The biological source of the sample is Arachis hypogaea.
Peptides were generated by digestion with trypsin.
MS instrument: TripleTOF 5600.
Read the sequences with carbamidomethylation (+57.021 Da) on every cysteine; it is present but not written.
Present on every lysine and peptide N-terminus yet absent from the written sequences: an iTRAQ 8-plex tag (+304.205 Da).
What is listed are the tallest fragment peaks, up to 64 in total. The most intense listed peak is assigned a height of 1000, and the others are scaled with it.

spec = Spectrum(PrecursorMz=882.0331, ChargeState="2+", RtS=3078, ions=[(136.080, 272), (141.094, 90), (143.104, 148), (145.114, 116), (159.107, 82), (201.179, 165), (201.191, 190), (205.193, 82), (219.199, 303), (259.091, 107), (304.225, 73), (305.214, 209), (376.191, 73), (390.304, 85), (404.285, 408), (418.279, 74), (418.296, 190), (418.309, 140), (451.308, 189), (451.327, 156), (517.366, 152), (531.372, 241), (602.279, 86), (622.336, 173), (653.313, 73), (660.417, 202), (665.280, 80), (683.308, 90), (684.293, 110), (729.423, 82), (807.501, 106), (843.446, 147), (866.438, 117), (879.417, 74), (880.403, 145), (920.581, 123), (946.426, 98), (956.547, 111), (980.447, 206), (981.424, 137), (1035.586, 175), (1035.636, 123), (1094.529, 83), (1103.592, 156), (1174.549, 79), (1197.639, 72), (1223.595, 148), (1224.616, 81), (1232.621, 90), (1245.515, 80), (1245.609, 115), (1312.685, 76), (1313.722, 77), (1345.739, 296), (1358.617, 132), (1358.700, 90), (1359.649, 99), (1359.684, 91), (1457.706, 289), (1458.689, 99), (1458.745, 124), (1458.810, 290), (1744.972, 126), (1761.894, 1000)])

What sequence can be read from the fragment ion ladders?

With m/z 882.0331 and charge 2+, the precursor has a neutral mass of 1762.052 Da.

The y series is read from the C-terminus and starts from water plus a proton (19.018):
y1 451.327: +432.309 = K(+304.21)
y? 843.446: +392.119 = residues left unassigned
y? 956.547: +113.101 = L/I
y? 1345.739: +389.192 = residues left unassigned
The last y ion falls 417.32 short of MH+, which corresponds to L/I with the terminal +304.21

Beginning at a proton (1.007), read the b ions from the N-terminus:
b1 418.296: +417.289 = L/I with the terminal +304.21
b2 531.372: +113.076 = L/I
b3 660.417: +129.045 = E
b4 807.501: +147.084 = F
b5 920.581: +113.080 = L/I

Partial sequence: LLEFL[392.119 Da]K. Mass does not tell L from I, so L stands for either.

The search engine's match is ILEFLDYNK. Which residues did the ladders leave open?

392.119: DYN, 392.133 by calculation
Total: 1762.013 Da calculated, 1762.052 Da from the precursor.

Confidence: 0.99
Annotated peaks: a1 at 390.304 | b1 at 418.296 | y1 at 451.327 | b2 at 531.372 | b3 at 660.417 | b4 at 807.501 | y4 at 843.446 | b5 at 920.581 | y5 at 956.547 | b6 at 1035.586 | y6 at 1103.592 | b8 at 1312.685 | y8 at 1345.739